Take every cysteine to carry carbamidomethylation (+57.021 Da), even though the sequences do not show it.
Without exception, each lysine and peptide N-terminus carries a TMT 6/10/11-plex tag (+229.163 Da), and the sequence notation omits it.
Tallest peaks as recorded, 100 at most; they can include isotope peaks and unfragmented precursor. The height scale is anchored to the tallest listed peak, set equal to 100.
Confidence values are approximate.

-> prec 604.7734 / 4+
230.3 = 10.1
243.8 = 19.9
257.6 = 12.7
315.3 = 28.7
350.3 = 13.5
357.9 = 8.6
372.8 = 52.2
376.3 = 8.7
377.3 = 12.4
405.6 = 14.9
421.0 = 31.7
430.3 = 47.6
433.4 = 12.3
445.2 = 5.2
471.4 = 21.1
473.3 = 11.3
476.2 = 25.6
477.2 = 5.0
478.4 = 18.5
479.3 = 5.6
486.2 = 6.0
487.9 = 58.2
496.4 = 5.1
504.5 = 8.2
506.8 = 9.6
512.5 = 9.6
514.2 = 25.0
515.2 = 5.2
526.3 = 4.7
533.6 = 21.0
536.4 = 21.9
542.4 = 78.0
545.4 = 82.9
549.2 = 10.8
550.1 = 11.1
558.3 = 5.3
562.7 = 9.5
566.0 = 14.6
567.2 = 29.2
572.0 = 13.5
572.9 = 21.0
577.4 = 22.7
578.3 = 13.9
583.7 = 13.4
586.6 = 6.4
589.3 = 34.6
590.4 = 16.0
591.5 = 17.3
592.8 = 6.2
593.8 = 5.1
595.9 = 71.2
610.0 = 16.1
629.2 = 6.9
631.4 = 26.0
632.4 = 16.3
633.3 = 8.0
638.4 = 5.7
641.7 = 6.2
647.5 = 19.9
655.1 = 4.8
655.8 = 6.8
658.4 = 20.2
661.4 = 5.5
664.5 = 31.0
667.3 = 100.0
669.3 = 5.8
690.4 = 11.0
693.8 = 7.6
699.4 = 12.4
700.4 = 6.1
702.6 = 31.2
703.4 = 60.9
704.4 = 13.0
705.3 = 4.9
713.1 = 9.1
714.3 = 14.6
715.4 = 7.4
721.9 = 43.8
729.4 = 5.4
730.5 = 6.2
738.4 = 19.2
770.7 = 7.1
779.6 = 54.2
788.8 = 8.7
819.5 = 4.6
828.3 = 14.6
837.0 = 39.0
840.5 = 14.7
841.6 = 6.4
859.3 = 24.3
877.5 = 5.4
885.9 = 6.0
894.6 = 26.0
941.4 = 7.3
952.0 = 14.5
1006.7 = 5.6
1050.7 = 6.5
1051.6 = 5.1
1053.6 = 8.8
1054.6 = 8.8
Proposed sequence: FHDDDDDEDAATHNLAVMR
Reliability: high
Runners-up: none in contention
Modified residues: only the fixed ones
Formula: C97[13C]4H151N28[15N]O38S
Protein match: Uncharacterized protein (PAPYR_3548, A0ABQ8UNZ8)
Species: Paratrimastix pyriformis
Labelled peaks: b2++ 257.6, b3++ 315.3, b4++ 372.8, b1 377.3, y7++ 421.0, b5++ 430.3, y8++ 471.4, y4 476.2, y4 isotope 477.2, a2 486.2, b6++ 487.9, y9++ 506.8, b2 514.2, b2 isotope 515.2, y10++ 542.4, b7++ 545.4, y5 589.3, y5 isotope 590.4, b3 629.2, y12++ 664.5, b9++ 667.3, b10-H2O++ 693.8, b10++ 702.6, y6 703.4, y6 isotope 704.4, y13++ 721.9, b11++ 738.4, y14++ 779.6, b12++ 788.8, y15++ 837.0, y7 840.5, y7 isotope 841.6, b5 859.3, y16++ 894.6, y8 941.4, y17++ 952.0

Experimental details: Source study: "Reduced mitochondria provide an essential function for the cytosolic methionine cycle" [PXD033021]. Sample from Paratrimastix pyriformis. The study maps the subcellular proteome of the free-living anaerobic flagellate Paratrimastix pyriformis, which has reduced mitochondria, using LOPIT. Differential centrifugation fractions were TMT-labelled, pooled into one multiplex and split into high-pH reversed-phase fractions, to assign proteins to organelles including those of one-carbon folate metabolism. The sample: material: cells; tmt channels: differential centrifugation subcellular fractions (LOPIT). The protease here was trypsin. These are CID spectra acquired on Orbitrap Fusion. Fragment tolerance: 0.5 m/z.